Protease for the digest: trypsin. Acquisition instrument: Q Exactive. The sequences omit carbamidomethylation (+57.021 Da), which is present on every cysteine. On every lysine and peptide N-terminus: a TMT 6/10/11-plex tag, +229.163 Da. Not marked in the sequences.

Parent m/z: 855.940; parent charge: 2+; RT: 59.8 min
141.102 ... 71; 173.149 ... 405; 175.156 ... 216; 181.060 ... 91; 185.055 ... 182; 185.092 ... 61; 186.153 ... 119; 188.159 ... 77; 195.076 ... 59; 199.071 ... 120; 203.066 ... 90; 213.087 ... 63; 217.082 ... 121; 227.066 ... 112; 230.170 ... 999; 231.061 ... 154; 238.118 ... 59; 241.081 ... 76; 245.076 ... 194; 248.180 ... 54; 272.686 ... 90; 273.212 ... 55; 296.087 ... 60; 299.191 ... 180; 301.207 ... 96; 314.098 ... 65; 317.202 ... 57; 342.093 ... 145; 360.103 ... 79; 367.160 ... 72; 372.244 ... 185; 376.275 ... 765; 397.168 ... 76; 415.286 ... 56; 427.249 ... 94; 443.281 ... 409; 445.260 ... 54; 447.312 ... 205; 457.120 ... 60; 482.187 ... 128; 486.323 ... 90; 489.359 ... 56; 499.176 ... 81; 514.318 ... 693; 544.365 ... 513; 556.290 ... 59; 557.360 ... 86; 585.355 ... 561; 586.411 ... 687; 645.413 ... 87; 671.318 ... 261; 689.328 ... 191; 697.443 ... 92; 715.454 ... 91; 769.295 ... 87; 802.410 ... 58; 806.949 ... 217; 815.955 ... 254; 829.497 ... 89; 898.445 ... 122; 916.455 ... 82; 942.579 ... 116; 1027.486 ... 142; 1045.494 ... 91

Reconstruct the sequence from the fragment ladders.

The neutral mass is 1709.865 Da for the 2+ precursor at m/z 855.940.

y series (read from the C-terminus; start 19.018, water plus a proton):
y1 376.275: +357.257 = K(+229.16)
y2 489.359: +113.084 = L/I
y3 586.411: +97.052 = P
y4 715.454: +129.043 = E
y5 829.497: +114.043 = N
y6 942.579: +113.082 = L/I
Final y -> MH+: 768.29 = an unresolved gap

Take a proton (1.007) as the start and read the b series from the N-terminus:
b1 397.168: +396.161 = S(+79.97) with the terminal +229.16
b? 769.295: +372.127 = an unresolved gap

Reading, N- to C-terminus: S[Phospho](372.127 Da)LNEPLK (unresolved stretches are given as masses). Mass does not tell L from I, so L stands for either.

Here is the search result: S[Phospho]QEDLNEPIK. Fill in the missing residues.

QED accounts for the 372.127 gap (calc. 372.128).
The peptide's calculated mass is 1709.864 Da.

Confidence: 99%
What each peak is: y1 (376.275) | y2 (489.359) | y3 (586.411) | y4 (715.454) | y5 (829.497) | y6 (942.579) | b1 (397.168) | b4 (769.295) | y4-H2O (697.443) | b2-H3PO4 (427.249) | b3-H3PO4 (556.290) | b4-H3PO4 (671.318) | b6-H3PO4 (898.445) | b7-H3PO4 (1027.486) | precursor-H3PO4++ (806.949) | tag ion (230.170)